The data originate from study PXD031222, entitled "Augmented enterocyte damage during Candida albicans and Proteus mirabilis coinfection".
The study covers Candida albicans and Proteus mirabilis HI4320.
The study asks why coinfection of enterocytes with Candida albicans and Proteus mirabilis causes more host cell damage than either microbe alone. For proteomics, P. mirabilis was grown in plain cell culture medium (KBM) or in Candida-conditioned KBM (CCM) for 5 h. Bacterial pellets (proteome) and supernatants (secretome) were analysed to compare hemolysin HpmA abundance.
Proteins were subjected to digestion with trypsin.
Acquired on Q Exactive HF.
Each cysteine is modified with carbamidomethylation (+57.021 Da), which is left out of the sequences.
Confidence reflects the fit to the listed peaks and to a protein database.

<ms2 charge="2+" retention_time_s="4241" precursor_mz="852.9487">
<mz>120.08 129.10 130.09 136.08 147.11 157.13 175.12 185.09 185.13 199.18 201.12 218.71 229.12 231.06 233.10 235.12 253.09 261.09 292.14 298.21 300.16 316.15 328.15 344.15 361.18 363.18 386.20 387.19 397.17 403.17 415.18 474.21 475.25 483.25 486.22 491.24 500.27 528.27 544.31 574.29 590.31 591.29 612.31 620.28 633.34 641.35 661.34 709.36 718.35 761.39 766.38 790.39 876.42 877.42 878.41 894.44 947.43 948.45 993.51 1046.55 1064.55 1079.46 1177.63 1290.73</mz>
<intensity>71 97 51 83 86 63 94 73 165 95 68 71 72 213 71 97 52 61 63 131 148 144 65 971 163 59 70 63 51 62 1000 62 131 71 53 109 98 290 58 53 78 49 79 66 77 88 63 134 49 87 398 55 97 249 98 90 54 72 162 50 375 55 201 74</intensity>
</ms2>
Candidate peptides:
#1 DDLALIAVQGPHAQEK (99%)
Mods: none; Explained intensity: 74%; Bond coverage: 12 of 15; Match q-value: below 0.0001; Protein: Aminomethyltransferase (gcvT, B4F0N9); Species: Proteus mirabilis; Measured neutral mass: 1703.883 Da; Order not fixed by the main ion series: A13-E15
Peaks accounted for:
y1-H2O 129.10
y1-NH3 130.09
y1 147.11
int(LA-CO) 157.13
int(LA) 185.13
int(DL-CO) 201.12
int(DL) 229.12
b2 231.06
int(PH) 235.12
int(GPH) 292.14
int(LAL) 298.21
int(DLA) 300.16
a3 316.15
b3 344.15
int(GPHA) 363.18
y3-H2O 386.20
y3-NH3 387.19
b4-H2O 397.17
b4 415.18
y4 475.25
a5 500.27
b5 528.27
y5 612.31
b6 641.35
y6 709.36
y7 766.38
y8-H2O 876.42
y8-NH3 877.42
y8 894.44
y9 993.51
y10-H2O 1046.55
y10 1064.55
y11 1177.63
y12 1290.73